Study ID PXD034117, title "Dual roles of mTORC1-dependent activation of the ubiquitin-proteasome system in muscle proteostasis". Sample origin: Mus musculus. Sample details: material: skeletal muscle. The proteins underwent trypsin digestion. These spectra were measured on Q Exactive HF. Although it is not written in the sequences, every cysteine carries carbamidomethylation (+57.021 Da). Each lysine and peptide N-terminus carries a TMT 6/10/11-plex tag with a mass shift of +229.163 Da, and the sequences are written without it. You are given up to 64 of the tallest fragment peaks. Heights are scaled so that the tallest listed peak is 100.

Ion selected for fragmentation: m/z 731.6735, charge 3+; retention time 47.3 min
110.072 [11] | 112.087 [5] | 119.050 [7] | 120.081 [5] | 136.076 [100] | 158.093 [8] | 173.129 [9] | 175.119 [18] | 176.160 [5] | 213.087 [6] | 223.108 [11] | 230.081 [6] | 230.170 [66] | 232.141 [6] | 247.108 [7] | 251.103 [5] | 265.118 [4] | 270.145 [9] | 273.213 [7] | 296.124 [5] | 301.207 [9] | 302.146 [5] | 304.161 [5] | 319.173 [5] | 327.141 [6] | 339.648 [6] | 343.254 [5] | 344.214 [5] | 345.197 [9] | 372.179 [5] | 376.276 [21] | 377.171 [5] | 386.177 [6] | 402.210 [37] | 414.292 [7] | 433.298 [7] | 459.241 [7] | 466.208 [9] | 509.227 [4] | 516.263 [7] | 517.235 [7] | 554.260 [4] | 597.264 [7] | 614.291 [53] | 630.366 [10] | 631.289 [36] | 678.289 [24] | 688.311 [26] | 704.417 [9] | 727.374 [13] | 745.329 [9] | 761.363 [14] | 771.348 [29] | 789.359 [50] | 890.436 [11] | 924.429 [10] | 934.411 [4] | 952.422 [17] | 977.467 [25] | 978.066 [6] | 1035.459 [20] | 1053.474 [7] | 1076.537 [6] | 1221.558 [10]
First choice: DNGDGTYTVSYLPDM[+15.9949]SGR
ID confidence: 99%
Modified residues: oxidation on M15 | Monoisotopic mass: 2191.9895 Da | Precursor mass error: +4.2 ppm | Matched intensity: 78% | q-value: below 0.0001 | From protein: Filamin-C (Flnc, Q8VHX6) | Protein positions: 1593-1610 | Species: Mus musculus | Measured neutral mass: 2191.999 Da | Order not shown by the fragments: V9-L12, P13-D14
Fragment assignments:
112.087	Imm-R-NH3
136.076	Imm-Y
158.093	y1-NH3
175.119	y1
213.087	int(PD)
223.108	int(SY-CO)
230.170	cleaved tag
232.141	y2
247.108	int(TY-H2O)
251.103	int(SY)
265.118	int(TY)
302.146	y3-NH3
319.173	y3
339.648	y6²⁺
345.197	b1
402.210	y4-CH4SO
459.241	b2
466.208	y4
516.263	b3
517.235	y5-CH4SO
614.291	y6-CH4SO
631.289	b4
678.289	y6
688.311	b5
727.374	y7-CH4SO
761.363	a6
771.348	b6-H2O
789.359	b6
890.436	y8-CH4SO
924.429	a7
934.411	b7-H2O
952.422	b7
977.467	y9-CH4SO
1035.459	b8-H2O
1053.474	b8
1076.537	y10-CH4SO
1221.558	b10-H2O